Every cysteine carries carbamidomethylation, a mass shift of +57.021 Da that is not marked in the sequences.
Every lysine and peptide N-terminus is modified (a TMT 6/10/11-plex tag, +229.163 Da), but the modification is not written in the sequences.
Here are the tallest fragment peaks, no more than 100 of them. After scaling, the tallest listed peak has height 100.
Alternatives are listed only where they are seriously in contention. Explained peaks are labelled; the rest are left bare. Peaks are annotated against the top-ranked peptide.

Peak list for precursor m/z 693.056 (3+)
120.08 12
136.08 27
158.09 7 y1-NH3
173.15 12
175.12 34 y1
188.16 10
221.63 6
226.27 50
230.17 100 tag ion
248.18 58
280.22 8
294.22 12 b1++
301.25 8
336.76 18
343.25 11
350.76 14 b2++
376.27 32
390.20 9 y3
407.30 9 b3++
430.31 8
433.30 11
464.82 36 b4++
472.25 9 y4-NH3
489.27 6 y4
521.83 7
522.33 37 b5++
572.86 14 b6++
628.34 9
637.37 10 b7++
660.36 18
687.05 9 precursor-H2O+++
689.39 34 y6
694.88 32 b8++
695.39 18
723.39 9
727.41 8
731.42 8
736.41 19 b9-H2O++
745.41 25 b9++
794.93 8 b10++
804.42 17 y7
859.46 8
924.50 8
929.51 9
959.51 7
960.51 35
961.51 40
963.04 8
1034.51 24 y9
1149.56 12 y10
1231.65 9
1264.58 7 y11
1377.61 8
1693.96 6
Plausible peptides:
  KILDDTEDTVVSQR (99%)
Chemical formula: C83[13C]8H155N21[15N]2O31
Monoisotopic mass: 2076.1468 Da
Explained intensity: 50%
Bonds covered: 12 of 13

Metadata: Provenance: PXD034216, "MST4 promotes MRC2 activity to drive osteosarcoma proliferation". Sample from Homo sapiens. Experimental condition: strain: SaOS-2; material: osteosarcoma cells; tmt mix: MST4 overexpression and empty vector control, three replicates each. The enzyme used for digestion was trypsin. Instrument: Orbitrap Fusion (fragmentation by HCD).